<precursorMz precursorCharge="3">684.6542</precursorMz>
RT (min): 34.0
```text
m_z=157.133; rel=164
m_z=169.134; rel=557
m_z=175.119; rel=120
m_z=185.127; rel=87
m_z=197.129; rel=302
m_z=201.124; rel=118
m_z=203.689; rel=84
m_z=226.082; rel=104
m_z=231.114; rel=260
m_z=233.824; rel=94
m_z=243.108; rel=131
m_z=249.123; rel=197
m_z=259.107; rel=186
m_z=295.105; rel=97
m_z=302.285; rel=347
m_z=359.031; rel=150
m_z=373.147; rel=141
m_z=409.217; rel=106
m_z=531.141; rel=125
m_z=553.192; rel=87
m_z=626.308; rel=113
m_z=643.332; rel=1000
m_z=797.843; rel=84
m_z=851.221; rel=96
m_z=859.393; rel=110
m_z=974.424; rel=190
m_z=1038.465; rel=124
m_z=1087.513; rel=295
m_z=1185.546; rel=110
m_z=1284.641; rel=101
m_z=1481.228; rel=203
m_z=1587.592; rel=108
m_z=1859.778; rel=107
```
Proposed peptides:
  EFNQSYPVIDTDPHFSR	high
Mass error: +1.1 ppm; Explained intensity: 58%; Bonds covered: 6 of 16; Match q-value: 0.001; Order taken from the database: E1-V8, T11-D12, P13-H14, F15-S16
Peak annotations: 169.134 -> internal PV-CO, 175.119 -> y(1), 197.129 -> internal PV, 243.108 -> internal NQ, 249.123 -> a(2), 259.107 -> b(2)-H2O, 373.147 -> b(3)-H2O, 409.217 -> y(3), 626.308 -> y(5)-NH3, 643.332 -> y(5), 859.393 -> y(7), 974.424 -> y(8), 1087.513 -> y(9), 1859.778 -> b(16)-H2O

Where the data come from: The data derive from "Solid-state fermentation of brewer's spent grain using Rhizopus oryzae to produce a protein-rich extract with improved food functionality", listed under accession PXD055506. The study covers Hordeum vulgare and Rhizopus arrhizus. The sample: treatment: solid-state fermentation with Rhizopus oryzae; material: brewer's spent grain. Digestion was done with trypsin. MS/MS on Q Exactive HF, fragmentation by HCD.